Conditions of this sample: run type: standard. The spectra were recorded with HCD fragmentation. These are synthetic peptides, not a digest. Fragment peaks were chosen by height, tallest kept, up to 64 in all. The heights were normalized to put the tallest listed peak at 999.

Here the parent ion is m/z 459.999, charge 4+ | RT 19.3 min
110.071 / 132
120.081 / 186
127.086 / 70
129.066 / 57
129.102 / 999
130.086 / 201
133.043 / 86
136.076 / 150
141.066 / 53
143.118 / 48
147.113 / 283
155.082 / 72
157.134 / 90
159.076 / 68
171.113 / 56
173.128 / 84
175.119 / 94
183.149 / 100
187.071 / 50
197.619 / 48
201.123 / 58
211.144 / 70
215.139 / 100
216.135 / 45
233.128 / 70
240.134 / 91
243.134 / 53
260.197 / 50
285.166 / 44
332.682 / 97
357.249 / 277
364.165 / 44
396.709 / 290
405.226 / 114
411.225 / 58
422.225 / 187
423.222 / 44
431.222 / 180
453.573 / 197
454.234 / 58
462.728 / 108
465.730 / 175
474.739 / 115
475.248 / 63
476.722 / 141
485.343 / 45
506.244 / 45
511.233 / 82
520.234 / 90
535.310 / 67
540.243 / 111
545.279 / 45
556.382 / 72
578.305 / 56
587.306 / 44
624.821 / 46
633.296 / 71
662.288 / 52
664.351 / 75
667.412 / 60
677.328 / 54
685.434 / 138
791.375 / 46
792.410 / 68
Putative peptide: RQHLEQC[Carbamidomethyl]SIEAKPLK
Confidence: secure
Modified residues: carbamidomethylation on C7 | Formula: C78H133N25O24S | Theoretical neutral mass: 1835.9676 Da | Explained intensity: 49% | Measured neutral mass: 1835.967 Da
Peak assignments:
110.071 / 132 H immonium
120.081 / 186 unknown
127.086 / 70 unknown
129.066 / 57 unknown
129.102 / 999 y1-H2O
130.086 / 201 y1-NH3
133.043 / 86 C(cam) immonium
136.076 / 150 unknown
141.066 / 53 unknown
143.118 / 48 unknown
147.113 / 283 y1
155.082 / 72 unknown
157.134 / 90 unknown
159.076 / 68 unknown
171.113 / 56 unknown
173.128 / 84 unknown
175.119 / 94 unknown
183.149 / 100 unknown
187.071 / 50 unknown
197.619 / 48 unknown
201.123 / 58 unknown
211.144 / 70 unknown
215.139 / 100 unknown
216.135 / 45 unknown
233.128 / 70 unknown
240.134 / 91 unknown
243.134 / 53 unknown
260.197 / 50 y2
285.166 / 44 b2
332.682 / 97 b5++
357.249 / 277 y3
364.165 / 44 unknown
396.709 / 290 b6++
405.226 / 114 unknown
411.225 / 58 unknown
422.225 / 187 b3
423.222 / 44 unknown
431.222 / 180 unknown
453.573 / 197 unknown
454.234 / 58 unknown
462.728 / 108 unknown
465.730 / 175 unknown
474.739 / 115 unknown
475.248 / 63 unknown
476.722 / 141 b7++
485.343 / 45 y4
506.244 / 45 unknown
511.233 / 82 b8-H2O++
520.234 / 90 b8++
535.310 / 67 b4
540.243 / 111 unknown
545.279 / 45 unknown
556.382 / 72 y5
578.305 / 56 y10-H2O++
587.306 / 44 unknown
624.821 / 46 unknown
633.296 / 71 unknown
662.288 / 52 unknown
664.351 / 75 b5
667.412 / 60 y6-H2O
677.328 / 54 unknown
685.434 / 138 unknown
791.375 / 46 unknown
792.410 / 68 b6